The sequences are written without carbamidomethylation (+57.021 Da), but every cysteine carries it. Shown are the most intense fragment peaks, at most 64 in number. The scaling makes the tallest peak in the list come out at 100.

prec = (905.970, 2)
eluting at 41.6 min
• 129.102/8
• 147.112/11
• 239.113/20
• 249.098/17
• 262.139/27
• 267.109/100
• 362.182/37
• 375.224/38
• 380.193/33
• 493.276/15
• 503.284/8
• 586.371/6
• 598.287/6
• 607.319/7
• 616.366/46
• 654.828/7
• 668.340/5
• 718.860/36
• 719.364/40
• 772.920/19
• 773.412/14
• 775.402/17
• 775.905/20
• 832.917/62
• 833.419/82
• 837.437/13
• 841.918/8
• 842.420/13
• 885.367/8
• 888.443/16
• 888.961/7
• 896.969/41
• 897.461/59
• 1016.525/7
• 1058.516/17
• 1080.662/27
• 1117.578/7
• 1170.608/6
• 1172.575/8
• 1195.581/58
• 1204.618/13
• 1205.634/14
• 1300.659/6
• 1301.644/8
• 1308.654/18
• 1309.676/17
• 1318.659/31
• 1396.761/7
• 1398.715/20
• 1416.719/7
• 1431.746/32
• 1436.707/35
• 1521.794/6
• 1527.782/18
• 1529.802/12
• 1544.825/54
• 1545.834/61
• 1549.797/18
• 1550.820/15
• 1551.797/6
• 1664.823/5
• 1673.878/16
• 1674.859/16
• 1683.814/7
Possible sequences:
* HELLNSTREDLQLDK: very strong, 99%
Modifications: none; Matched intensity: 81%; Organism: Homo sapiens; Order not fixed by the main ion series: T7-D10
Peak assignments: 267.109 b2 | 833.419 b14^2 M+1 | 832.917 b14^2 | 1545.834 y13 M+1 | 897.461 parent-17^2 | 1195.581 b10 | 1544.825 y13 | 616.366 y5 | 896.969 parent-18^2 | 719.364 b12^2 M+1 | 375.224 y3 | 362.182 b3-18 | 718.860 b12^2 | 1436.707 b12 | 380.193 b3 | 1431.746 y12 | 1318.659 y11 | 262.139 y2 | 239.113 a2 | 775.905 b13^2 M+1 | 772.920 y13^2 | 1308.654 b11 | 1549.797 b13 | 775.402 b13^2 | 249.098 b2-18 | 1673.878 y14 | 493.276 b4 | 837.437 y14^2 | 1204.618 y10 | 842.420 y7-18 | 147.112 y1 | 503.284 y4 | 1301.644 y11-17 | 129.102 y1-18 | 1117.578 y9 | 654.828 b11^2 | 607.319 b5 | 1300.659 y11-18 | 1521.794 a13 | 598.287 b10^2 | 1664.823 b14

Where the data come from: Sample origin: Homo sapiens. The sample: strain: U2OS; treatment: hydroxyurea; time: 24 h; extract: His10-SUMO-2 conjugate purification (denaturing). Digestion of the proteins employed trypsin. Fragmentation by HCD.